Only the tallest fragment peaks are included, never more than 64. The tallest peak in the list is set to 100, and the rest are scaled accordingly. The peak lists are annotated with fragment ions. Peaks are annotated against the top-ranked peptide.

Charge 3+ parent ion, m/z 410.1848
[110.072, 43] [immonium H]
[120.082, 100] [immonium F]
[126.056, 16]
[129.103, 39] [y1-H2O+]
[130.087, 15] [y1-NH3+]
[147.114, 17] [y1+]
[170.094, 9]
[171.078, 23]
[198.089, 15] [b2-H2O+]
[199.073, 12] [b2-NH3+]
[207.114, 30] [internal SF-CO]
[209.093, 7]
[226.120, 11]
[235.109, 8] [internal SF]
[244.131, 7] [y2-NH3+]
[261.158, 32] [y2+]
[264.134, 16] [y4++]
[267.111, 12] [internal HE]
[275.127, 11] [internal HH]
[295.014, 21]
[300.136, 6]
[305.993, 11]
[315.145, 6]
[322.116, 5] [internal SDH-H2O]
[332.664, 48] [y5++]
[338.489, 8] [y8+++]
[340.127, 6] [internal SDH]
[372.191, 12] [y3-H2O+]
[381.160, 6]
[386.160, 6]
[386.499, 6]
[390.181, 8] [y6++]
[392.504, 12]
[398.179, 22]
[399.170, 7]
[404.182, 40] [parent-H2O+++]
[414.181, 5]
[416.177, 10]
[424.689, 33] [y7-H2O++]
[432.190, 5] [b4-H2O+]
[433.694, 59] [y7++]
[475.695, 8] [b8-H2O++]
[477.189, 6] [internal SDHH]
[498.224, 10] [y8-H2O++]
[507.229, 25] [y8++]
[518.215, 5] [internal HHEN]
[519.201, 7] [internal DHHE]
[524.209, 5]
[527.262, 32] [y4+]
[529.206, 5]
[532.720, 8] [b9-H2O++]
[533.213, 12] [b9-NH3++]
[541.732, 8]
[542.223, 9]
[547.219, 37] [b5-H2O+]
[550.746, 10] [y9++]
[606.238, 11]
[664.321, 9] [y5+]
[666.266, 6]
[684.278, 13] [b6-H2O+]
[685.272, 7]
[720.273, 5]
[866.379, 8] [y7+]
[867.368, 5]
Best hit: QSFSDHHENK [firm, 99%]
Modifications: none
Formula: C51H73N17O19
Theoretical neutral mass: 1227.5269 Da
Precursor mass error: +4.6 ppm
Backbone bonds with an ion: 8 of 9
From protein: Short transient receptor potential channel 4-associated protein (TRPC4AP, Q8TEL6)
Residues: 463-472
Taxon: Homo sapiens
Order taken from the database: H7-E8

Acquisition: The sample derives from Homo sapiens. MS/MS fragmentation: HCD.